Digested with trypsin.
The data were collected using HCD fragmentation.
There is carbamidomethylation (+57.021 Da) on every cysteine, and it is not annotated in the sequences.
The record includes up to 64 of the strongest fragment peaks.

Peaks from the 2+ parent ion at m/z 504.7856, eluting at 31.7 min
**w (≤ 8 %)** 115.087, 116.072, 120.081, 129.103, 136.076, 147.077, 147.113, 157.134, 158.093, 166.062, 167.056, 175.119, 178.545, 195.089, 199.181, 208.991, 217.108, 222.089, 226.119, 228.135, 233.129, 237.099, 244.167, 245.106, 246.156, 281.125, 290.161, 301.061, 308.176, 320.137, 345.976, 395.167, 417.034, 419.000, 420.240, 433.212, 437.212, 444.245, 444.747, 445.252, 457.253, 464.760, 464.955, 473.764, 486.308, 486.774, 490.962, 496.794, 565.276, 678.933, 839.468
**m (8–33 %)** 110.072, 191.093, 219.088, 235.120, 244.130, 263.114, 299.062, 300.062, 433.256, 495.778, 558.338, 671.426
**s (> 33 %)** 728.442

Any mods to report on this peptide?
The answer is yes: acetylation on the N-terminus.

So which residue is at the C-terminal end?
Arginine (R).

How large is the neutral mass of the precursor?
Multiplying (m/z − 1.00728) by 2 gives a neutral mass of 1007.557 Da.

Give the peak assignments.
728.442: y7
433.256: y8++
495.778: parent-H2O++
110.072: Imm-H
263.114: b2-H2O
558.338: y5
671.426: y6
445.252: y4
175.119: y1
320.137: b3-H2O
281.125: b2
195.089: HG internal
226.119: b4++
158.093: y1-NH3
116.072: a1
246.156: y2

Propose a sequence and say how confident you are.
(ac)-THGLLQAAR [0.99]

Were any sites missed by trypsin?
The peptide contains none.

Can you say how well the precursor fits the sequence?
The mass error is +5.4 ppm, as the calculated m/z is 504.7829.